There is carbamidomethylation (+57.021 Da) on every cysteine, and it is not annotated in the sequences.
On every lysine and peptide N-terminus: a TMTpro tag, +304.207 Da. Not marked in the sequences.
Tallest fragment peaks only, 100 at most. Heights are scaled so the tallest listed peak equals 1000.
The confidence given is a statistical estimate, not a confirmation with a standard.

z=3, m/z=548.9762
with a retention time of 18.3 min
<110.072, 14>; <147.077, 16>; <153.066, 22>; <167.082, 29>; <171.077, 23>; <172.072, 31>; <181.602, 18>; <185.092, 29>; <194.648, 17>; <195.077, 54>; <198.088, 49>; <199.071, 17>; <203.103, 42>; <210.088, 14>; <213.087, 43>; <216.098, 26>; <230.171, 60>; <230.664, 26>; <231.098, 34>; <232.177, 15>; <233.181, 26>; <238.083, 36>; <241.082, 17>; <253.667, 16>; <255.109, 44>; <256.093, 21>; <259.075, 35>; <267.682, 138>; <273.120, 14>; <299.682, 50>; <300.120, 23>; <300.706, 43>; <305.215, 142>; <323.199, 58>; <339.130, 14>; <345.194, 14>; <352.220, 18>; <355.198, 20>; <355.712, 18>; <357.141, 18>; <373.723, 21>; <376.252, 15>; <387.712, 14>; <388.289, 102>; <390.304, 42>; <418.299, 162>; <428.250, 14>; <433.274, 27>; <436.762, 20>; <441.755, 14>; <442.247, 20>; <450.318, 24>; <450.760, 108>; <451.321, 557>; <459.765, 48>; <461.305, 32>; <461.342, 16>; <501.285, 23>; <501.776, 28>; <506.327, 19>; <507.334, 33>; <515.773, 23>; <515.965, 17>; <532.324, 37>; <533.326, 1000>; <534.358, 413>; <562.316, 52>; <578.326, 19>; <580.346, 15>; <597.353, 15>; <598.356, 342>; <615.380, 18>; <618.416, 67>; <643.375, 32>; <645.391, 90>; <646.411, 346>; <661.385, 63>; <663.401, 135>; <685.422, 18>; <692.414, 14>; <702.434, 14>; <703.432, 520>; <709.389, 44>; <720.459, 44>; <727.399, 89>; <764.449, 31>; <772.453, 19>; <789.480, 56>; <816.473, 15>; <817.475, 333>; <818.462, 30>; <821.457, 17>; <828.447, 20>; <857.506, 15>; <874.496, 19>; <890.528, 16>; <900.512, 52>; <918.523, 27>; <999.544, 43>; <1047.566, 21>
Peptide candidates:
- LDIGNTEM(ox)K: 99%
Modified residues: oxidation on M8
Chemical formula: C58[13C]14H123N13[15N]4O23S
Calculated mass: 1643.9050 Da
Share of listed intensity explained: 72%
Backbone bonds with an ion: 8 of 8
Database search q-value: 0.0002
Protein match: B-cell receptor-associated protein 31 (Bcap31, Q61335)
Protein positions: 168-176
Precursor neutral mass: 1643.907 Da
Residues the ladder does not order: none
Ion assignments: 172.072 (internal-GN), 198.088 (internal-NT-H2O), 203.103 (internal-TE-CO), 213.087 (internal-TE-H2O), 216.098 (internal-NT), 231.098 (internal-TE), 255.109 (internal-GNT-H2O), 267.682 (y2-CH4SO++), 273.120 (internal-GNT), 299.682 (y2++), 305.215 (whole tag), 355.198 (y3-H2O++), 390.304 (a1), 418.299 (b1), 451.321 (y1), 533.326 (b2), 534.358 (y2-CH4SO), 580.346 (y2-H2O), 598.356 (y2), 618.416 (a3), 646.411 (b3), 663.401 (y3-CH4SO), 685.422 (b4-H2O), 703.432 (b4), 709.389 (y3-H2O), 727.399 (y3), 764.449 (y4-CH4SO), 789.480 (a5), 817.475 (b5), 828.447 (y4), 890.528 (a6), 900.512 (b6-H2O), 918.523 (b6), 1047.566 (b7)

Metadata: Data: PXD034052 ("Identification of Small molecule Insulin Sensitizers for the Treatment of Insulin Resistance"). The sample originates from Mus musculus. Conditions of this sample: multiplex: pooled TMTpro-16plex channels of mixed experimental conditions. The protease used was trypsin. Fragmentation: HCD; instrument: Orbitrap Eclipse.